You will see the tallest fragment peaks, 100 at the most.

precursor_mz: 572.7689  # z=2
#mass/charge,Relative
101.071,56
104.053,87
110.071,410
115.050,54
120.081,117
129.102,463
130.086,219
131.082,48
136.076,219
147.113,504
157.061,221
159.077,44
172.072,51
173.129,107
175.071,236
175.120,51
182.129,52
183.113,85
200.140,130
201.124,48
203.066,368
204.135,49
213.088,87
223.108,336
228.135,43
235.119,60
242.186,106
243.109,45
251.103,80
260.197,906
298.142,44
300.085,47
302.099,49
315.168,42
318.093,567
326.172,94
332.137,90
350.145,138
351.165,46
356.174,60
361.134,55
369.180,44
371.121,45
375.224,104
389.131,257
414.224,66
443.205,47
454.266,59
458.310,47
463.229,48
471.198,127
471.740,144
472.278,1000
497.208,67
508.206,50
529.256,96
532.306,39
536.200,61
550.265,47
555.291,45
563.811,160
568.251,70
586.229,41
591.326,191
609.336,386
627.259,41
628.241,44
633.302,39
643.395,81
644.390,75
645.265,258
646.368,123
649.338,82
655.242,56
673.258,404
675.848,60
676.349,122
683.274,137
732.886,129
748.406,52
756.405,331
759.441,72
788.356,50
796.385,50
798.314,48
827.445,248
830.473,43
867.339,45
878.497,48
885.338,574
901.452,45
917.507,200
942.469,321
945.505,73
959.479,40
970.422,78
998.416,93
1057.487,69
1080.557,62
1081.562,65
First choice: SDDAFHPDLK
ID confidence: near certain
Formula: C50H73N13O18; Precursor mass error: +3.1 ppm; Bonds covered: 9 of 9; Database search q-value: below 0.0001; From protein: GMP synthase [glutamine-hydrolyzing] (guaA, F0RH22); Protein's organism: Cellulophaga lytica; Order not shown by the fragments: none
Explained peaks: {"147.113": "y1", "260.197": "y2", "375.224": "y3", "472.278": "y4", "609.336": "y5", "756.405": "y6", "827.445": "y7", "414.224": "y7++", "942.469": "y8", "471.740": "y8++", "1057.487": "y9", "529.256": "y9++", "203.066": "b2", "318.093": "b3", "389.131": "b4", "536.200": "b5", "673.258": "b6", "885.338": "b8", "998.416": "b9", "129.102": "y1-H2O", "130.086": "y1-NH3", "242.186": "y2-H2O", "454.266": "y4-H2O", "591.326": "y5-H2O", "463.229": "y8-NH3++", "300.085": "b3-H2O", "371.121": "b4-H2O", "655.242": "b6-H2O", "175.071": "a2", "361.134": "a4", "508.206": "a5", "645.265": "a6", "970.422": "a9", "213.088": "internal PD", "235.119": "internal HP", "302.099": "internal DDA", "326.172": "internal PDL", "350.145": "internal HPD", "356.174": "internal AFH", "471.198": "internal DAFH", "110.071": "immonium H", "120.081": "immonium F"}
Probable co-eluting peptide: QVSAINSLQGK, charge 2, m/z 572.82; its peaks: y2 204.135, b2 228.135, b3 315.168, y5 532.306, y7 759.441, y8 830.473, y9 917.507

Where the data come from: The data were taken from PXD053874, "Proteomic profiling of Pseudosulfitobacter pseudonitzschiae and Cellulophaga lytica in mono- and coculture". Species in the dataset: Cellulophaga lytica and Pseudosulfitobacter pseudonitzschiae. The sample: material: cells from agar colonies; medium: RMAR agar (1.2% agar). enzyme=trypsin. Fragmentation was carried out by HCD, with Orbitrap Exploris 480 as the instrument.